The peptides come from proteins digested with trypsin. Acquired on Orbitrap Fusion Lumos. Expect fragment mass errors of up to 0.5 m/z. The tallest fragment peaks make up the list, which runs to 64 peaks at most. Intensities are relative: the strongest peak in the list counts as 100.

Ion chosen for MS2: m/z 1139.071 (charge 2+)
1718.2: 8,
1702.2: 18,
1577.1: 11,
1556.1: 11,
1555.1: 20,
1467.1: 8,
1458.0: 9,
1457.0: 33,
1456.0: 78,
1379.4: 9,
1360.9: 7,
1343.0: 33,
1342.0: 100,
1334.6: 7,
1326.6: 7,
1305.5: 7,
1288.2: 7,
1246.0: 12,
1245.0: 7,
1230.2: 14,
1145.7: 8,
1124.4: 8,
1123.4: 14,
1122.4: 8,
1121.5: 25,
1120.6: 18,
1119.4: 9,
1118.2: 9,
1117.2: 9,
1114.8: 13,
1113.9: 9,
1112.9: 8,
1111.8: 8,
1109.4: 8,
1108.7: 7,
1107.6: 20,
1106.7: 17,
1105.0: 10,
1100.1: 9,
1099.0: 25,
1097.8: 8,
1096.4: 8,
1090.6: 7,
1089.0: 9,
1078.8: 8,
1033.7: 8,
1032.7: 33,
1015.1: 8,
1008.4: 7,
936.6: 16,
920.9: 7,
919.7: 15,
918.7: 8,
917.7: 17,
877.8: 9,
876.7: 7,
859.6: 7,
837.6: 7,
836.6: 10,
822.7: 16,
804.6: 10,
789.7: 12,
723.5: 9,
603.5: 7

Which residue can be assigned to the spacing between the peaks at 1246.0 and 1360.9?
Delta = 114.9; match: aspartate (D) (residue mass 115.0).

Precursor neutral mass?
2276.127 Da, calculated as (m/z − 1.00728) × 2.

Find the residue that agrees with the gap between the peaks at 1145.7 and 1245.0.
Taking the difference yields 99.3, in agreement with valine (V), residue mass 99.1.

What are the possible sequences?
TM(ox)VDLFVNPVLDQWNQVSR [very strong, 99%]

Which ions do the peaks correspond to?
  1342.0 y11
  1456.0 y12
  1032.7 y8
  1457.0 y12+i
  1343.0 y11+i
  1555.1 y13
  1702.2 y14
  917.7 y7
  822.7 b7
  936.6 b8
  919.7 b8-NH3
  1114.8 b10-H2O
  1246.0 b11
  789.7 y6
  1556.1 y13+i
  804.6 b7-H2O
  1089.0 y18²⁺
  723.5 b6
  1145.7 y9
  603.5 y5
  920.9 b8-NH3+i
  1245.0 y10
  1360.9 b12

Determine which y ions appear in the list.
y5, y6, y7, y8, y9, y10, y11, y12, y13, y14 and y18.

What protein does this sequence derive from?
Probable enoyl-CoA hydratase, mitochondrial (SELMODRAFT_124433, D8ST25), residues 130 to 148.

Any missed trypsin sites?
Zero missed sites.

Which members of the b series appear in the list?
b6, b7, b8, b11 and b12.